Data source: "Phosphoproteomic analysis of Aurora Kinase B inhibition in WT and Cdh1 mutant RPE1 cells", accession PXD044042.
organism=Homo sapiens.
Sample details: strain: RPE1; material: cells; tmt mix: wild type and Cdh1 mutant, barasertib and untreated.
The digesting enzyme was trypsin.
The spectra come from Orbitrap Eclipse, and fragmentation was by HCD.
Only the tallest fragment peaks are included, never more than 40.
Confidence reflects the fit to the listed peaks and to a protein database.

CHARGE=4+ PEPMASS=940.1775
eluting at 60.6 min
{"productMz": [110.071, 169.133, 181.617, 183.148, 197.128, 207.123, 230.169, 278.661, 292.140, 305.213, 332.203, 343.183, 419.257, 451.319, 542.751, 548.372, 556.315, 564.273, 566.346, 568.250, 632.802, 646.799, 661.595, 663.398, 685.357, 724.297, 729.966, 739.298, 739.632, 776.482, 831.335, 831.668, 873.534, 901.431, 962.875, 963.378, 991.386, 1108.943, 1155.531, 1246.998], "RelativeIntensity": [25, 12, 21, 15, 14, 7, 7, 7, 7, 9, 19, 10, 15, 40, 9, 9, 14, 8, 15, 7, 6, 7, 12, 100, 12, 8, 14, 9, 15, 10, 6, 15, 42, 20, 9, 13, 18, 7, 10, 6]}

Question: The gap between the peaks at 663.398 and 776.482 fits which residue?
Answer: It works out to 113.084, which fits leucine or isoleucine (L/I) (residue mass 113.084).

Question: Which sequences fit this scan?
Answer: [+304.2071]-NHETDGGS[+79.9663]AHGDDDDDGPHFEPVVPLPDK[+304.2071] (probable, 95%)

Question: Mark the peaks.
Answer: 110.071 is immonium H | 169.133 is int(PV-28) | 197.128 is int(PV) | 278.661 is b2^2 | 292.140 is int(GPH) | 305.213 is cleaved tag | 332.203 is y3^2 | 343.183 is b3^2 | 419.257 is b1 | 451.319 is y1 | 542.751 is b8-98^2 | 556.315 is b2 | 566.346 is y2 | 646.799 is b10-98^2 | 663.398 is y3 | 685.357 is b3 | 724.297 is b11^2 | 776.482 is y4 | 873.534 is y5 | 901.431 is b5 | 962.875 is b16-98^2 | 963.378 is b16-98^2 13C | 991.386 is b17-98^2 | 1155.531 is b9-98

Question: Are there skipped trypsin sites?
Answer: No missed cleavages.

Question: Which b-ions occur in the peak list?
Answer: b1, b2, b3, b5 and b11.

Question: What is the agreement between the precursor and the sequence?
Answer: Computed m/z 940.1779, giving -0.5 ppm error.